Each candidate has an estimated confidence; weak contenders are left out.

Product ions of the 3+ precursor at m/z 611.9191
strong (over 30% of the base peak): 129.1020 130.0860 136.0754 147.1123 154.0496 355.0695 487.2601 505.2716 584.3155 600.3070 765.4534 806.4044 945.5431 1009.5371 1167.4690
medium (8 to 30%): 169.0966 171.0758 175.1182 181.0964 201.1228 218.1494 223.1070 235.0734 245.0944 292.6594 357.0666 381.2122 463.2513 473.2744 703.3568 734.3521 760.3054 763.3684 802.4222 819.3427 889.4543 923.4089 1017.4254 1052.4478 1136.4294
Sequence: SM[+15.9949]GDFLDEC[+57.0215]YHGTSAK - firm, 99%
Mods: oxidation on M2 and carbamidomethylation on C9
Precursor error: +0.5 ppm
Intensity explained: 38%
Protein's organism: Mytilus edulis
Measured neutral mass: 1832.735 Da
Residues whose order the peaks leave open: S1-M2, G3-L6, G12-S14
Fragment matches:
  147.1123 y1 +K
  218.1494 y2 +A
  463.2513 y5 +GTS
  600.3070 y6 +H
  763.3684 y7 +Y
  923.4089 y8 +C[+57.0215]
  1052.4478 y9 +E
  1167.4690 y10 +D
  235.0734 b2 +SM[+15.9949]
  129.1020 y1-H2O
  130.0860 y1-NH3
  201.1228 y2-NH3
  171.0758 b2-CH4SO
  136.0754 Imm-Y

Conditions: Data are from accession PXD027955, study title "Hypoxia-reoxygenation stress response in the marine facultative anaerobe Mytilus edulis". Sample source (organism): Mytilus edulis. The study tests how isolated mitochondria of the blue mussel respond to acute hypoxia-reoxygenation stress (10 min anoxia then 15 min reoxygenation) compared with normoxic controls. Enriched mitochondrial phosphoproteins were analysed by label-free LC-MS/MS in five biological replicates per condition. The peptides result from digestion with trypsin. Data acquired on Q Exactive.